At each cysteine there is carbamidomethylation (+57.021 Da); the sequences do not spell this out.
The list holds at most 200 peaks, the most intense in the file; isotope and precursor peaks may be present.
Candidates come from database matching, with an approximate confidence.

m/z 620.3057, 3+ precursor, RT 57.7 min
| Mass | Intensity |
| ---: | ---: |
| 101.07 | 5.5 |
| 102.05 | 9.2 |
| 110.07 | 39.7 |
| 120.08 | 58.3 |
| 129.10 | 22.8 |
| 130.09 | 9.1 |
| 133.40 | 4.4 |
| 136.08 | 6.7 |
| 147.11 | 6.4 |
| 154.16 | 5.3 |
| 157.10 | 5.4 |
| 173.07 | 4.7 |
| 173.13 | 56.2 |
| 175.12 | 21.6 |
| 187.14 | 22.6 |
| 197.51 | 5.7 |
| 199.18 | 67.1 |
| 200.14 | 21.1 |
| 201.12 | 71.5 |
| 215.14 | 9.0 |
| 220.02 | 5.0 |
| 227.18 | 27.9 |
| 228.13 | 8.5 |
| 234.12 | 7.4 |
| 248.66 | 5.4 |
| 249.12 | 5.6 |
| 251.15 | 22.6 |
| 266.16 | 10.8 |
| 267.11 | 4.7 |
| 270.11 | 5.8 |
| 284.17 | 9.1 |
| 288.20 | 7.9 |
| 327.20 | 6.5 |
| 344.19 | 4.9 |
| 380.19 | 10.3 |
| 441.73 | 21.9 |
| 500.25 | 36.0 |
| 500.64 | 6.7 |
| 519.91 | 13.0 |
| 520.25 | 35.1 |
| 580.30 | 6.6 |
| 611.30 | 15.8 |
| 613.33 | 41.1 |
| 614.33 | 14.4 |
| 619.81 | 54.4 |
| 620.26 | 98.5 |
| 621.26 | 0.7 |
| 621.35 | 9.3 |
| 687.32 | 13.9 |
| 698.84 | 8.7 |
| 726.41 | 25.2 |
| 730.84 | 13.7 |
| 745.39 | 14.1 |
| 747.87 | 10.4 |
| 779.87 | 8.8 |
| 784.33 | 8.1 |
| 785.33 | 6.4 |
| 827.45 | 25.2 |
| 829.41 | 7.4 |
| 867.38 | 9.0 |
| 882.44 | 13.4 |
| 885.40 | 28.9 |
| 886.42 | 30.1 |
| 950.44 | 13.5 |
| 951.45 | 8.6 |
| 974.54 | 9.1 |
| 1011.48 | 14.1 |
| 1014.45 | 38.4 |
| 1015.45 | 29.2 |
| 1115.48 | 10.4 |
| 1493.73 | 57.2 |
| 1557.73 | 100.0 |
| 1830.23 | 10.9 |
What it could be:
  IHEM[Oxidation]QETFTILSEHK [very strong]
PTMs: oxidation on M4
Theoretical neutral mass: 1857.8931 Da
Precursor error: +1.2 ppm
Intensity explained: 37%
Cleavages seen: 10 of 14
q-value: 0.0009
Species: Drosophila melanogaster
Measured neutral mass: 1857.895 Da
Order not fixed by the main ion series: I1-H2, M4-E6, S12-E13
Labelled peaks: [(147.11, "y1"), (284.17, "y2"), (500.25, "y4"), (613.33, "y5"), (726.41, "y6"), (827.45, "y7"), (974.54, "y8"), (251.15, "b2"), (380.19, "b3"), (784.33, "b6"), (129.10, "y1-H2O"), (130.09, "y1-NH3"), (266.16, "y2-H2O"), (867.38, "b7-H2O"), (1014.45, "b8-H2O"), (1115.48, "b9-H2O"), (1557.73, "b13-H2O"), (779.87, "b13-NH3++"), (101.07, "imm. Q"), (102.05, "imm. E"), (110.07, "imm. H"), (120.08, "imm. F"), (1015.45, "b8-H2O isotope")]

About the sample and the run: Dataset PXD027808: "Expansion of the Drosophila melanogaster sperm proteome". Species: Drosophila melanogaster. Sample conditions: strain: w1118; material: sperm from seminal vesicles; time: 7 days old; medium: cornmeal medium. Cleavage enzyme: trypsin. Spectra were acquired on Q Exactive.